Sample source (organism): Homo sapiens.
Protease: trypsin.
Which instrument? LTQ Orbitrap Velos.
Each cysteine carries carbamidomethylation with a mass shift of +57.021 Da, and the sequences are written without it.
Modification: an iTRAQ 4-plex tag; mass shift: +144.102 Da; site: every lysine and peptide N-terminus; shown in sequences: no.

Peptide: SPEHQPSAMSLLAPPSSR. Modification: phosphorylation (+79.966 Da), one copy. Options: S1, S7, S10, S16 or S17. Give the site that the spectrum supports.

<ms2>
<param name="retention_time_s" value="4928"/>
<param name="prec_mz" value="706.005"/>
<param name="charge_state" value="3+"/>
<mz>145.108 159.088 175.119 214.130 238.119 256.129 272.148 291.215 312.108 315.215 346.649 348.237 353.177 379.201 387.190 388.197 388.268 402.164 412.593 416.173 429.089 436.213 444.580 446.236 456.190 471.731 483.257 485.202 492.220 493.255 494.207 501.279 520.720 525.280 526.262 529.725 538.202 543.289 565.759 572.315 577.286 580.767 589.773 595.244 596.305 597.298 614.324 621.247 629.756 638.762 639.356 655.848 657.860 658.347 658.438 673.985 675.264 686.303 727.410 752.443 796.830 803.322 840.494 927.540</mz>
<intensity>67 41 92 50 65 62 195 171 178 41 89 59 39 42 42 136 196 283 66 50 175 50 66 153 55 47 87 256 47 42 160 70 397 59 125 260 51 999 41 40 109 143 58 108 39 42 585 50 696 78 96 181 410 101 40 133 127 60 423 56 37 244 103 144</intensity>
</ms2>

Localization to S1 is in line with b1 at 312.108, b5^2 at 402.164 and b5 at 803.322; localization to S7 is not. It is S1, and not S10, that fits b5^2 at 402.164, b8^2 at 529.725 and b5 at 803.322. Agreement with y5 at 543.289, y6 at 614.324 and y7 at 727.410 is found for S1 but not for S16. S[Phospho]PEHQPSAMSLLAPPSSR, modified at S1.

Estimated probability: 0.99
What each peak is: [(543.289, "y5"), (629.756, "b10-H2O^2"), (614.324, "y6"), (727.410, "y7"), (520.720, "b8-H2O^2"), (402.164, "b5^2"), (529.725, "b8^2"), (485.202, "b7-H2O^2"), (803.322, "b5"), (272.148, "y5^2"), (312.108, "b1"), (494.207, "b7^2"), (446.236, "y4"), (675.264, "b4"), (526.262, "y5-NH3"), (577.286, "b4-H3PO4"), (595.244, "b9^2"), (840.494, "y8"), (175.119, "y1"), (638.762, "b10^2"), (145.108, "cleaved tag"), (238.119, "int(PSA-H2O)"), (256.129, "int(PSA)"), (686.303, "b11-H2O^2"), (525.280, "y5-H2O"), (589.773, "b10-H3PO4^2"), (538.202, "b3"), (492.220, "int(PEHQ)"), (597.298, "y6-NH3"), (353.177, "b5-H3PO4^2")]